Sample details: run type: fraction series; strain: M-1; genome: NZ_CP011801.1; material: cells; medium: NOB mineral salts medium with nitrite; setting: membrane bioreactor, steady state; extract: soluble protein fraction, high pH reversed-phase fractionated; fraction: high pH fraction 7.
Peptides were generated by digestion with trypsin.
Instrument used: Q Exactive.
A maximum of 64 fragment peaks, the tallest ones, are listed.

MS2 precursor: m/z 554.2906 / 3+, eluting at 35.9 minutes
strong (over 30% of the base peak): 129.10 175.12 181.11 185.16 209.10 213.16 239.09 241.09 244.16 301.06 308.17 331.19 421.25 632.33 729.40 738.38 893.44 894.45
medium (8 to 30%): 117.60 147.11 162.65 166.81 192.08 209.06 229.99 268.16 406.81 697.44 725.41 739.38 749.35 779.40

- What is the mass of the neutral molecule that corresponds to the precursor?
  The calculation (m/z − 1.00728) × 3 returns 1659.850 Da.

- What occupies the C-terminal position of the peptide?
  Lysine, symbol K.

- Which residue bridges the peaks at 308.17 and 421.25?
  With a residue mass of 113.08, leucine or isoleucine (L/I) matches the gap of 113.08.

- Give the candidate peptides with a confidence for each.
  AHVLIHC[+57.0215]TPIGMSPK
Confidence: 99%

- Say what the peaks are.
  * 129.10 = y1-H2O
* 147.11 = y1
* 181.11 = a2
* 209.10 = b2
* 244.16 = y2
* 268.16 = int PIG
* 308.17 = b3
* 331.19 = y3
* 421.25 = b4
* 632.33 = y6
* 729.40 = y7

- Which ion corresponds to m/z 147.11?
  Assignment for m/z 147.11: y1, i.e. the last residue (K), charge 1+.

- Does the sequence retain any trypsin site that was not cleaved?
  Missed cleavages: none.

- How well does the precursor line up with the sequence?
  From the calculated m/z, 554.2936, an error of -5.4 ppm follows.